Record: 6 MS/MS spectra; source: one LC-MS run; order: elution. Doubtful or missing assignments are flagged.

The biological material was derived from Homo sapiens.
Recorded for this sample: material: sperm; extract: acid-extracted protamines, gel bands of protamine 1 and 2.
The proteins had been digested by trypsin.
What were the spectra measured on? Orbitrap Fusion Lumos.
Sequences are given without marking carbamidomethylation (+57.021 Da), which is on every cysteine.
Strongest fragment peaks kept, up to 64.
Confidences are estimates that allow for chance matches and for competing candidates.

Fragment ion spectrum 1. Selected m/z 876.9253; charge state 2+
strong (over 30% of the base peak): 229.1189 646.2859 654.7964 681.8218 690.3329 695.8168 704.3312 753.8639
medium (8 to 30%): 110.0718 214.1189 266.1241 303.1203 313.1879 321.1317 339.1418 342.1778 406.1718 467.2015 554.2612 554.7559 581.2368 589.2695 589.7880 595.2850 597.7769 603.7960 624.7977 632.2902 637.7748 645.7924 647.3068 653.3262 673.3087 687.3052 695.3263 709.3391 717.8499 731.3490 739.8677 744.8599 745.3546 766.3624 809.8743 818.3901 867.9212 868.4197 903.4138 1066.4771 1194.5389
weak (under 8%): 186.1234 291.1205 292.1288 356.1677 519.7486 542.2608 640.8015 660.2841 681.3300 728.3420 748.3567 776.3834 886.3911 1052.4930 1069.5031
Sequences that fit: {"NSHQNKGHYQNVVEV": "99%"}
Peptide ends: one end was not made by the enzyme
Order not fixed by the main ion series: N1-S2
Explained peaks: imm. H (110.0718), internal KG (186.1234), internal NV (214.1189), y2-H2O (229.1189), internal HQ (266.1241), internal YQ (292.1288), internal NVV (313.1879), b3-H2O (321.1317), b3 (339.1418), internal QNV (342.1778), internal YQN (406.1718), b4 (467.2015), b5 (581.2368), b10-NH3 2+ (589.2695), b10 2+ (597.7769), b11-H2O 2+ (645.7924), b11-NH3 2+ (646.2859), b11 2+ (654.7964), b12-H2O 2+ (695.3263), b12-NH3 2+ (695.8168), b12 2+ (704.3312), b6 (709.3391), b13-H2O 2+ (744.8599), b13-NH3 2+ (745.3546), b7-H2O (748.3567), b13 2+ (753.8639), b7 (766.3624), y13 2+ (776.3834), b14-NH3 2+ (809.8743), b14 2+ (818.3901), precursor-H2O 2+ (867.9212), precursor-NH3 2+ (868.4197), b8-NH3 (886.3911), b8 (903.4138), b9 (1066.4771), b10 (1194.5389)

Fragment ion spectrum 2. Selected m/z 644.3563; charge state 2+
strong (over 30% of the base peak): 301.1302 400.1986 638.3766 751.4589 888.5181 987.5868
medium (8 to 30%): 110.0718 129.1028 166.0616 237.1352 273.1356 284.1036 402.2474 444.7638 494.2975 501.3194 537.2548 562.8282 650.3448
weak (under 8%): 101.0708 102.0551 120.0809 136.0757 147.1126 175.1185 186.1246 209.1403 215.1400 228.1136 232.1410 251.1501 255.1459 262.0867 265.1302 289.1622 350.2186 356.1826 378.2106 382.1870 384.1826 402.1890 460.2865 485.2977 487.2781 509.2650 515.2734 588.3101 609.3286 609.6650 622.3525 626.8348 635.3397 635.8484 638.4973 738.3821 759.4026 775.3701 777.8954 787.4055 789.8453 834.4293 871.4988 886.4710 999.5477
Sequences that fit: {"YHVHLHVLGGR": "99%"}
Peptide ends: one end was not made by the enzyme
Order not fixed by the main ion series: none
Explained peaks: imm. H (110.0718), imm. Y (136.0757), y1 (175.1185), internal HV-CO (209.1403), y2 (232.1410), internal HV (237.1352), internal HL (251.1501), a2 (273.1356), y3 (289.1622), b2 (301.1302), internal VHL (350.2186), b3-H2O (382.1870), b3 (400.1986), y4 (402.2474), y8 2+ (444.7638), internal HVHL (487.2781), y9 2+ (494.2975), y5 (501.3194), a4 (509.2650), b4 (537.2548), y10 2+ (562.8282), precursor-NH3 2+ (635.8484), y6 (638.3766), b5 (650.3448), y7 (751.4589), a6 (759.4026), b6 (787.4055), y8-NH3 (871.4988), b7 (886.4710), y8 (888.5181), y9 (987.5868), b8 (999.5477)

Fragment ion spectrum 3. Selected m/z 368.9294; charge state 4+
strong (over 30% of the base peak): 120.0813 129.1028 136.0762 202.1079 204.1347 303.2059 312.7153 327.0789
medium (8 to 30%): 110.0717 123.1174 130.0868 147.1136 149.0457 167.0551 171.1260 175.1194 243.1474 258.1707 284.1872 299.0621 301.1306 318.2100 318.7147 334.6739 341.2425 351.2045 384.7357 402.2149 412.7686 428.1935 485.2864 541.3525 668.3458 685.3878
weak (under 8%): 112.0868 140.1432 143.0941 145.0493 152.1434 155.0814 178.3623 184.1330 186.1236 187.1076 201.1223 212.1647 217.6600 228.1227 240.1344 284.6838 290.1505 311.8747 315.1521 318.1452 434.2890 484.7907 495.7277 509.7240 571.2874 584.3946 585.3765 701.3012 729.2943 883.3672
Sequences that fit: {"NFDKYHPGYFGK": "90%"}
Peptide ends: one end was not made by the enzyme
Order not fixed by the main ion series: N1-H6, G8-Y9
Explained peaks: imm. H (110.0717), imm. F (120.0813), y1-H2O (129.1028), y1-NH3 (130.0868), imm. Y (136.0762), y1 (147.1136), y2-H2O (186.1236), y2-NH3 (187.1076), y2 (204.1347), internal PGY (318.1452), y6 2+ (334.6739), y3 (351.2045), y5 (571.2874), y6 (668.3458)

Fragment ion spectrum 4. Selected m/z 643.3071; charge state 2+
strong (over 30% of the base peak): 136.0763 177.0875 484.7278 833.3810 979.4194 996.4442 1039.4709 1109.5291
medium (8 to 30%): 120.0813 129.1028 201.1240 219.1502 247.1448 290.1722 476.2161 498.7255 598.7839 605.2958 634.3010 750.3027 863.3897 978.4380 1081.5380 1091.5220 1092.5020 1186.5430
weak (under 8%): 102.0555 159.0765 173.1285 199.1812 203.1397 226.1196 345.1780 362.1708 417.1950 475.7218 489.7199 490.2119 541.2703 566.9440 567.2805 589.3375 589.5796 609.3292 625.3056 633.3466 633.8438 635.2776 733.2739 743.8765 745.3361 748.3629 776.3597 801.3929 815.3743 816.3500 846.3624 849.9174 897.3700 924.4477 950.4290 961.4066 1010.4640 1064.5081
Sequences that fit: {"VFDKDGNGYISA": "99%"}
Peptide ends: one end was not made by the enzyme
Order not fixed by the main ion series: K4-D5, G6-N7
Explained peaks: imm. F (120.0813), imm. Y (136.0763), y2-H2O (159.0765), internal IS-CO (173.1285), y2 (177.0875), internal IS (201.1240), a2 (219.1502), b2 (247.1448), y3 (290.1722), b3 (362.1708), b8 2+ (417.1950), b9-H2O 2+ (489.7199), b9-NH3 2+ (490.2119), b9 2+ (498.7255), b11 2+ (598.7839), b5 (605.2958), precursor-H2O 2+ (634.3010), a7 (748.3629), b7 (776.3597), b8-H2O (815.3743), b8-NH3 (816.3500), b8 (833.3810), y9 (924.4477), b9-H2O (978.4380), b9-NH3 (979.4194), b9 (996.4442), y10 (1039.4709), a10 (1081.5380), b10-H2O (1091.5220), b10-NH3 (1092.5020), b10 (1109.5291), y11 (1186.5430)

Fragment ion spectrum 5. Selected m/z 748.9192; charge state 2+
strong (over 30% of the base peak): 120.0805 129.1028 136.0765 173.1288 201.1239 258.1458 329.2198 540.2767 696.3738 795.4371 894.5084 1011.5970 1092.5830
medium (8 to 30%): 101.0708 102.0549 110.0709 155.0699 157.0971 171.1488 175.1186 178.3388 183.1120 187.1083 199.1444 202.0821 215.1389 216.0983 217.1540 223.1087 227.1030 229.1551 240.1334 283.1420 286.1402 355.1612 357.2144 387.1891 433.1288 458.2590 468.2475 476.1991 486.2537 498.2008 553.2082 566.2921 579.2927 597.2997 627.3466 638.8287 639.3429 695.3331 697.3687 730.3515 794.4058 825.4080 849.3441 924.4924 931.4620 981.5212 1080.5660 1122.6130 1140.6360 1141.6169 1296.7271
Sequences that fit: {"TVGVEPAADGKGVVVV": "75%"}
Explained peaks: imm. E (102.0549), a2 (173.1288), b2-H2O (183.1120), y2-H2O (199.1444), b2 (201.1239), y2 (217.1540), b3-H2O (240.1334), b3 (258.1458), internal GVE (286.1402), a4 (329.2198), internal PAAD (355.1612), b4 (357.2144), a5 (458.2590), b5-H2O (468.2475), b5 (486.2537), internal PAADGK (540.2767), y11 (1011.5970), y12-H2O (1122.6130), y12 (1140.6360), y14 (1296.7271)

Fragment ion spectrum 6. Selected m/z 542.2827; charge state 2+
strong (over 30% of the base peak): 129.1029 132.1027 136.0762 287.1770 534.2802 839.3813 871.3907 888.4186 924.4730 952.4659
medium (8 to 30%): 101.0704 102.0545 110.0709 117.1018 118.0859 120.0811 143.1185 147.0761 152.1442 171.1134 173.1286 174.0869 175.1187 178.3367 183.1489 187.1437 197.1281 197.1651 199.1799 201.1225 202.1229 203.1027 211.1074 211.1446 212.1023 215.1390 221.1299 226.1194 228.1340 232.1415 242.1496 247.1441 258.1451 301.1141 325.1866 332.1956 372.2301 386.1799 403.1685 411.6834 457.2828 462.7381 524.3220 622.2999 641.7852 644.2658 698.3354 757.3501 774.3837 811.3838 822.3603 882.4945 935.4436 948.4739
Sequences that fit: {"NSFRYNGLI": "30%"}
Explained peaks: imm. F (120.0811), y1 (132.1027), imm. Y (136.0762), a2 (174.0869), b7-NH3 2+ (411.6834), a7 (811.3838), b7-NH3 (822.3603), b7 (839.3813), y7 (882.4945), a8 (924.4730), b8-NH3 (935.4436), b8 (952.4659)